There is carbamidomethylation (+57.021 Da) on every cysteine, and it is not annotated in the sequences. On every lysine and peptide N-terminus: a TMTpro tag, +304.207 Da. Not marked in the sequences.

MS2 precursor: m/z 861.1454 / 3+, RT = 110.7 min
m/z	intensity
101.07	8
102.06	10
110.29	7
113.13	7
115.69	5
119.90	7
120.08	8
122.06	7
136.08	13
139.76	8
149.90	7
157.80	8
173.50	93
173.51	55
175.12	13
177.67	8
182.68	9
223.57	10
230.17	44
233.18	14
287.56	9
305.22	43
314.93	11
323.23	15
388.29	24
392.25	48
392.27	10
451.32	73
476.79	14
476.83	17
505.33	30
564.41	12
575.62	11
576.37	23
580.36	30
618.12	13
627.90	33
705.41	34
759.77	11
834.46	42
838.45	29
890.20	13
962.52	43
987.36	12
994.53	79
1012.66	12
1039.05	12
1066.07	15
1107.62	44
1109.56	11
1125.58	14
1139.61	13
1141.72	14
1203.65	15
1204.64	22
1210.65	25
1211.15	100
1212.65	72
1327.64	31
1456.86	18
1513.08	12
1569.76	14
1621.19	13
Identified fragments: 451.32 y1; 580.36 y2; 1012.66 y3; 1141.72 y4; 627.90 y5++; 1456.86 y7; 1039.05 y12++; 392.25 b1; 505.33 b2; 576.37 b3; 705.41 b4; 834.46 b5; 962.52 b6; 1125.58 b7; 1327.64 b9; 1569.76 b11; 1066.07 b13++; 994.53 y11-H2O++; 101.07 Imm-Q; 102.06 Imm-E; 136.08 Imm-Y; 305.22 whole tag
Possible sequences:
* SIAEEQYSDLEKEK (confidence 99%)
PTMs: only the fixed ones
Molecular formula: C95[13C]21H188N20[15N]6O38
Bonds covered: 12 of 13
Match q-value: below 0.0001
Protein match: Rho-associated protein kinase 2 (Rock2, P70336)
Neutral mass: 2580.414 Da

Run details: This one is from Mus musculus. Proteins were digested with trypsin. Measured on Orbitrap Fusion (HCD).